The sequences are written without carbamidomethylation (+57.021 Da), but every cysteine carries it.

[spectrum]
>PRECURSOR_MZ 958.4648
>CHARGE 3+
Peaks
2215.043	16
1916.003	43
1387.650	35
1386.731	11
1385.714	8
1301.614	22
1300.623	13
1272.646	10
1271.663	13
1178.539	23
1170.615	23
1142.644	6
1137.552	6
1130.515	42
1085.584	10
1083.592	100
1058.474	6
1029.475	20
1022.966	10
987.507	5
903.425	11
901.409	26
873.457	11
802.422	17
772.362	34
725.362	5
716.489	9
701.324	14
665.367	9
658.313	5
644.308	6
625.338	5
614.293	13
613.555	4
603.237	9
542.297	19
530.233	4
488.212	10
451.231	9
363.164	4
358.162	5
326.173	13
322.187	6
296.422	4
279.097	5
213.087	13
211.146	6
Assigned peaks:
- 322.187: y2+ +FR
- 665.367: y5+ +ELT
- 802.422: y6+ +H
- 873.457: y7+ +A
- 1083.592: y9+ +PL
- 542.297: y9++
- 1170.615: y10+ +S
- 1271.663: y11+ +T
- 1385.714: y12+ +N
- 211.146: b2+ +LP
- 326.173: b3+ +D
- 1178.539: b10+
- 363.164: int FNT
- 451.231: int LAHE
- 488.212: int PDFQ
- 603.237: int PDFQD
Proposed sequence: LPDFQDSIFDYFNTSPLAHELTFR
Confidence in the match: 90%
Modified residues: none
Formula: C134H189N31O40
Error: +0.6 ppm
Share of listed intensity explained: 40%
Bond coverage: 11 of 23
Protein's organism: Danio rerio

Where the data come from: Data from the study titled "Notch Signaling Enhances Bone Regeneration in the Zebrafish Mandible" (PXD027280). Sample species: Danio rerio. Conditions of this sample: material: regenerating mandible tissue. Enzymatic digestion was performed using trypsin. MS used: Q Exactive HF. Peaks come from MaxQuant's processed lists, in which most multiply charged fragments are given as 1+.